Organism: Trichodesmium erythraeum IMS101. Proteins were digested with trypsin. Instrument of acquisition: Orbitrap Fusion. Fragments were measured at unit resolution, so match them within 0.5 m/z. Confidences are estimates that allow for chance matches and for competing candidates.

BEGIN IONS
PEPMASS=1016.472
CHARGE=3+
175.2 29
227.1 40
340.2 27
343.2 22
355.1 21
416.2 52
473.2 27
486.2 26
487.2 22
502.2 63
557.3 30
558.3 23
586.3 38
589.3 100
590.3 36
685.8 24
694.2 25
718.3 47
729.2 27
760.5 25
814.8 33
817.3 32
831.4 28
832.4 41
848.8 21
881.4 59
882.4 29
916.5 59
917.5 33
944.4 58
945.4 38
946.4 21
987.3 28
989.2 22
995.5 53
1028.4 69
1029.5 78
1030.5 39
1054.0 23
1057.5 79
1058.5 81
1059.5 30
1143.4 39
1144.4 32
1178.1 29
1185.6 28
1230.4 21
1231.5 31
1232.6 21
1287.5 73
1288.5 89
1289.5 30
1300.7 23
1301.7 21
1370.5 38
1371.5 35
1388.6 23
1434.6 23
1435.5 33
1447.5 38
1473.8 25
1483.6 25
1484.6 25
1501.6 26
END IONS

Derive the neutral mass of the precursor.
With 1.00728 as the proton mass, (m/z − 1.00728) × 3 = 3046.394 Da.

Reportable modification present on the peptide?
Yes, namely carbamidomethylation on C7 and oxidation on M15.

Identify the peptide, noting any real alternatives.
SRIEANC[Carbamidomethyl]IIQDSLLM[Oxidation]GSDFYESPTER 0.99

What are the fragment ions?
175.2: y1
502.2: y4
589.3: y5
718.3: y6
881.4: y7
1028.4: y8
1143.4: y9
1230.4: y10
1287.5: y11
1434.6: y12
486.2: b4
557.3: b5
831.4: b7
416.2: b7++
944.4: b8
473.2: b8++
1057.5: b9
1185.6: b10
1300.7: b11
694.2: b12++
227.1: b2-NH3
340.2: b3-NH3
590.3: y5 13C
882.4: y7 13C
945.4: b8 13C
1144.4: y9 13C
1301.7: b11 13C

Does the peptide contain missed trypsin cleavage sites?
1 skipped, after R2.

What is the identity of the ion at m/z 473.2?
m/z 473.2: b8++, the first 8 residues (SRIEANCI), charge 2+.